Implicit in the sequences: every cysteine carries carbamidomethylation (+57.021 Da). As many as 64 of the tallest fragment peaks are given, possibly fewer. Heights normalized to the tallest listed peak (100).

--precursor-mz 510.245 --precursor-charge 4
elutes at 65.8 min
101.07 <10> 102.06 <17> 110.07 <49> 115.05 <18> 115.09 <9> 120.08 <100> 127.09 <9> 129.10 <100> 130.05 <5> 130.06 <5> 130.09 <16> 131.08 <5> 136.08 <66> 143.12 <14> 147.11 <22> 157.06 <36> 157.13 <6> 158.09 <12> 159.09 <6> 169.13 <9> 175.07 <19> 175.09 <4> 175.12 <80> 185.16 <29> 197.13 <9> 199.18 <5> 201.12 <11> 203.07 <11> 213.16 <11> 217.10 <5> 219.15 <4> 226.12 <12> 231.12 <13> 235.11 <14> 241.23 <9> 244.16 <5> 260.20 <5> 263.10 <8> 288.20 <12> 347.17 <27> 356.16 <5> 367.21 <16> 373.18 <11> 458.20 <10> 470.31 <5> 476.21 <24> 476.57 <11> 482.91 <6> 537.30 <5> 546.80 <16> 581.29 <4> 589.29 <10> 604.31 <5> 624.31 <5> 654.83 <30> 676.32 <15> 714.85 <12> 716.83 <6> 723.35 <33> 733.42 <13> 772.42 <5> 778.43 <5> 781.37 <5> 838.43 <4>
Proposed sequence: SDFDKHTDRFLSLEGDR
ID confidence: 99%
Modifications: none
Monoisotopic mass: 2036.9552 Da
Matched intensity: 49%
From protein: Inhibitor of nuclear factor kappa-B kinase-interacting protein (IKBIP, Q70UQ0)
Location: 251-267
Protein's organism: Homo sapiens
Order not fixed by the main ion series: S1-D2, F3-K5, R9-L11, G15-D16
Marked peaks:
102.06 → imm E
110.07 → imm H
120.08 → imm F
158.09 → y1-NH3
175.07 → a2
175.12 → y1
201.12 → internal LS
203.07 → b2
235.11 → internal DF-CO
263.10 → internal DF
347.17 → y3
373.18 → internal TDR
458.20 → y4-H2O
476.21 → y4
546.80 → y9++
589.29 → y5
604.31 → y10++
654.83 → y11++
676.32 → y6
714.85 → y12-NH3++
716.83 → b12-NH3++
723.35 → y12++

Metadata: Species sampled: Homo sapiens. The sample: material: fibroblast cells; treatment: interleukin 1-beta; extract: nuclear protein fraction; method: data-dependent LC-MS/MS, Q Exactive, label-free. The protease used was trypsin. Fragmentation used: HCD.